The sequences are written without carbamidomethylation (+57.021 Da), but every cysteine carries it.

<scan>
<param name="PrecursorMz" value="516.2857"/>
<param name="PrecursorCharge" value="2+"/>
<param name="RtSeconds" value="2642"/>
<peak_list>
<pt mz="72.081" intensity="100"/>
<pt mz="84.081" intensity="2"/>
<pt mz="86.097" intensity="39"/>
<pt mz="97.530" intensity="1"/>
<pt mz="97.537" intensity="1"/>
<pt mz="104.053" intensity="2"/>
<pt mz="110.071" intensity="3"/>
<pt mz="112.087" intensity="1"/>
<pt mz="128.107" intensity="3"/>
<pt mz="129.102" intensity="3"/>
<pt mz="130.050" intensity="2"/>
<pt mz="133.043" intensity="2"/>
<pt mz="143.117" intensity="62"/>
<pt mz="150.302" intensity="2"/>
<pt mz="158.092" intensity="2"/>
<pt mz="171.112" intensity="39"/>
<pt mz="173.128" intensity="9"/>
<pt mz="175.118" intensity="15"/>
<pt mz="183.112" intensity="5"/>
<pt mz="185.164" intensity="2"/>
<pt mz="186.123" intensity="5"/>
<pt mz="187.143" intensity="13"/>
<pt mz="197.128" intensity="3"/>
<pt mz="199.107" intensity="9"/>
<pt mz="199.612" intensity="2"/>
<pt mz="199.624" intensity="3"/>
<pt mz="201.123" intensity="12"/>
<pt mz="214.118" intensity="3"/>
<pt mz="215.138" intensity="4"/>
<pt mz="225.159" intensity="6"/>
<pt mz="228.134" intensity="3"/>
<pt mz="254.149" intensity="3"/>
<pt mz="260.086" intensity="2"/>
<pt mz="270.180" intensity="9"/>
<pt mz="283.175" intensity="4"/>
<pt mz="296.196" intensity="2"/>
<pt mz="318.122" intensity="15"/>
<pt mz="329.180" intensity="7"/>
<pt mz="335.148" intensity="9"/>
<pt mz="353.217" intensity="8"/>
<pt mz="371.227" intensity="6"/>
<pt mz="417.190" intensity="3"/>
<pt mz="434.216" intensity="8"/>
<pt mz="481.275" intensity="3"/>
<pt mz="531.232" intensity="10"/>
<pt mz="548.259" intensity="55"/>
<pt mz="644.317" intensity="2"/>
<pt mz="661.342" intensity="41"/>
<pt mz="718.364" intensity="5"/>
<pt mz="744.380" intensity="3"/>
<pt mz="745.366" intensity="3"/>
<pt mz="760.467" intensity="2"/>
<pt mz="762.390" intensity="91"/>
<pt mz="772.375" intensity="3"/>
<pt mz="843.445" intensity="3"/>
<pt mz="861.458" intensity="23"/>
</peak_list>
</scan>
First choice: GLVTINVCR
Probability: 0.99
Modified residues: only the fixed ones
Formula: C43H78N14O13S
Calculated monoisotopic mass: 1030.5593 Da
Error: -2.4 ppm
Intensity explained: 90%
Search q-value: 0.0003
Protein match: Pregnancy zone protein (LOC506828, F1MJK3)
Location: 257-265
Observed mass: 1030.557 Da
Interpreted peaks:
* 72.08 = imm(V)
* 86.10 = imm(L/I)
* 112.09 = imm(R-NH3)
* 133.04 = imm(C(cam))
* 143.12 = a2
* 158.09 = y1-NH3
* 171.11 = b2
* 173.13 = VT-CO internal
* 175.12 = y1
* 183.11 = VT-H2O internal
* 186.12 = NV-CO internal
* 187.14 = TI-CO internal
* 197.13 = TI-H2O internal
* 201.12 = VT internal
* 214.12 = NV internal
* 215.14 = TI internal
* 228.13 = IN internal
* 270.18 = b3
* 318.12 = y2-NH3
* 329.18 = TIN internal
* 335.15 = y2
* 353.22 = b4-H2O
* 371.23 = b4
* 417.19 = y3-NH3
* 434.22 = y3
* 531.23 = y4-NH3
* 548.26 = y4
* 644.32 = y5-NH3
* 661.34 = y5
* 744.38 = y6-H2O
* 745.37 = y6-NH3
* 762.39 = y6
* 843.45 = y7-H2O
* 861.46 = y7

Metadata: The sample originates from Bos taurus. Conditions of this sample: strain: TBL20 (BL20 infected with Theileria annulata Hissar); material: extracellular vesicles from culture supernatant; treatment: Theileria annulata infection; time: 12 hours conditioning; medium: RPMI with 20% EV-depleted fetal calf serum; extract: ultracentrifugation EV pellet, tryptic digest. Cleaved with trypsin. Acquisition instrument: Q Exactive.